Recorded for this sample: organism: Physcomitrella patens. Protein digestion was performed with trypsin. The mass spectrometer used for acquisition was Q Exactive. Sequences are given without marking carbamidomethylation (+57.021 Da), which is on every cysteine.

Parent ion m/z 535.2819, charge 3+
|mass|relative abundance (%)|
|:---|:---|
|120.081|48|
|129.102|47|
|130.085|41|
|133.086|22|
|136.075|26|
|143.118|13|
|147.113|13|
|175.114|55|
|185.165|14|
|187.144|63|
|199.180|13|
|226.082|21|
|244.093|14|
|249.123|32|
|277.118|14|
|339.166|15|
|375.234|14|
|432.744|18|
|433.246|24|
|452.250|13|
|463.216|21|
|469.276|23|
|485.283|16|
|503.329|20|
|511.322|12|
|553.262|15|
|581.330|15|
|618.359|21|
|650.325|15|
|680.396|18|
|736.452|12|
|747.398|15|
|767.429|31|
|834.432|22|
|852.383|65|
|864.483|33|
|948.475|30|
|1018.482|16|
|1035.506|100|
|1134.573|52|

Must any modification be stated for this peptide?
No, none to report.

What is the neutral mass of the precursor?
1602.824 Da = 3 × (m/z − 1.00728).

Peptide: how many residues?
It contains 14 residues.

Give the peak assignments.
- 375.234: y3 +SIR
- 503.329: y4 +K
- 618.359: y5 +D
- 747.398: y6 +E
- 834.432: y7 +S
- 948.475: y8 +N
- 1035.506: y9 +S
- 1134.573: y10 +V
- 244.093: b2 +QD
- 1018.482: y9-NH3
- 226.082: b2-H2O
- 339.166: b3-H2O
- 452.250: b4-H2O

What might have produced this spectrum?
* QDIIVSNSEDKSIR (confidence 99%)
Probable second peptide in the scan: TTPSVVAYTK (2+), giving y1 147.113, y5 581.330, y6 680.396, y7 767.429, y8 864.483